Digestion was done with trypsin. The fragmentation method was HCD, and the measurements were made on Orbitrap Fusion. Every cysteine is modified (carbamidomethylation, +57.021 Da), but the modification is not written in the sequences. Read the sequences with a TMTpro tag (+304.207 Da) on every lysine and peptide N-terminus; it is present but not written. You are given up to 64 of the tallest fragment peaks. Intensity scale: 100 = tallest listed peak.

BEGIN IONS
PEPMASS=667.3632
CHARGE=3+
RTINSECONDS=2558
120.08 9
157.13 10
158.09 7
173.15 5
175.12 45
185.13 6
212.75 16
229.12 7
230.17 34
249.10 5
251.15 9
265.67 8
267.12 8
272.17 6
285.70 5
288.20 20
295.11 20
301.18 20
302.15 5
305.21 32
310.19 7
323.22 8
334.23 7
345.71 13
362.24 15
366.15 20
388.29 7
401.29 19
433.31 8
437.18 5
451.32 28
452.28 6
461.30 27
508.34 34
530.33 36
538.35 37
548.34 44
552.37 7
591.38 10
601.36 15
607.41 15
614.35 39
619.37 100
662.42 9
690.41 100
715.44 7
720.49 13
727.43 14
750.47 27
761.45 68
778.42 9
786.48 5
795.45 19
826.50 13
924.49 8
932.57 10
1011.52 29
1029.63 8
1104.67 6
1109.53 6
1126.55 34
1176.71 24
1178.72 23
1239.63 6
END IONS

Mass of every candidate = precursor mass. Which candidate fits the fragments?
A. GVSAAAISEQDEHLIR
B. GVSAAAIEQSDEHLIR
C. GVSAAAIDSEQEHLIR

Candidate C. Match counts for b and y ions: 12 for A, 12 for B and 15 for C.

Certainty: almost certain, 99%
Peaks accounted for:
mz,ion
157.13,AI-CO internal
158.09,y1-NH3
175.12,y1
185.13,AI internal
229.12,ID internal
251.15,HL internal
288.20,y2
305.21,whole tag
362.24,b1
401.29,y3
433.31,a2
461.30,b2
530.33,b3-H2O
538.35,y4
548.34,b3
591.38,a4
601.36,b4-H2O
619.37,b4
662.42,a5
690.41,b5
761.45,b6
778.42,y6-NH3
795.45,y6
924.49,y7
1011.52,y8
1109.53,y9-NH3
1126.55,y9
1239.63,y10